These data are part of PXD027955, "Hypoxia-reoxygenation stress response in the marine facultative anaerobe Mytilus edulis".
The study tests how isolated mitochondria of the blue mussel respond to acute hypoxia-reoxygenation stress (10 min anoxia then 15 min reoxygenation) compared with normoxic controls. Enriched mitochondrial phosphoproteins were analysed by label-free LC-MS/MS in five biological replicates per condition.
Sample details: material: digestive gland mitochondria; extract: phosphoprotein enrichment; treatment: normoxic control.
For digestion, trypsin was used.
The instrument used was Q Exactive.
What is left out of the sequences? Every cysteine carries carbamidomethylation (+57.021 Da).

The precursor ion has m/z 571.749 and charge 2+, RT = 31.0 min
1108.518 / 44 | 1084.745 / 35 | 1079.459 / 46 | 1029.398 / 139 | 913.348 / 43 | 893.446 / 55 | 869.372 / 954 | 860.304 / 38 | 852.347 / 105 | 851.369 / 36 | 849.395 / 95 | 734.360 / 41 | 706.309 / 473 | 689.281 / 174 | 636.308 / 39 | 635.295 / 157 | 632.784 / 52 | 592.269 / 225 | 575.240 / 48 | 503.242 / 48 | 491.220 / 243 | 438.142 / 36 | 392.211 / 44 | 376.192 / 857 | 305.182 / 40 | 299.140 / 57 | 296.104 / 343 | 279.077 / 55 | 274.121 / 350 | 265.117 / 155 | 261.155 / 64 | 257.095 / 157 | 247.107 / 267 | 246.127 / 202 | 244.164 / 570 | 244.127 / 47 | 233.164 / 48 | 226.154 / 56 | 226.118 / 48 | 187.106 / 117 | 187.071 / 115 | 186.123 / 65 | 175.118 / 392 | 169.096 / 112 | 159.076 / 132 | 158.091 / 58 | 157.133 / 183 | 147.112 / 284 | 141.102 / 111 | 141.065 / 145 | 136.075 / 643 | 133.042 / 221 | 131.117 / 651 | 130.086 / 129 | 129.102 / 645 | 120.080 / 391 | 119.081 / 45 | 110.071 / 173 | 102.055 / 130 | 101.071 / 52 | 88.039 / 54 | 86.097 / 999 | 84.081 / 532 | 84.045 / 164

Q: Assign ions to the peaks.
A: 175.12 (y1) | 376.19 (y3) | 491.22 (y4) | 592.27 (y5) | 706.31 (y6) | 869.37 (y7) | 1029.40 (y8) | 274.12 (b2) | 158.09 (y1-NH3) | 575.24 (y5-NH3) | 689.28 (y6-NH3) | 851.37 (y7-H2O) | 852.35 (y7-NH3) | 246.13 (a2) | 438.14 (CYN internal) | 86.10 (imm. L/I) | 133.04 (imm. C(cam)) | 136.08 (imm. Y)

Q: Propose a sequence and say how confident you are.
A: LCYNTN(deam)SNR
Estimated probability: 0.85
Competing matches: LCYNTNSN(deam)R, 0.10

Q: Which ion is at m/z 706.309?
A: m/z 706.309 represents y6, namely the last 6 residues (NTNSNR), charge 1+.

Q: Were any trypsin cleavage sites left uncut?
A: No.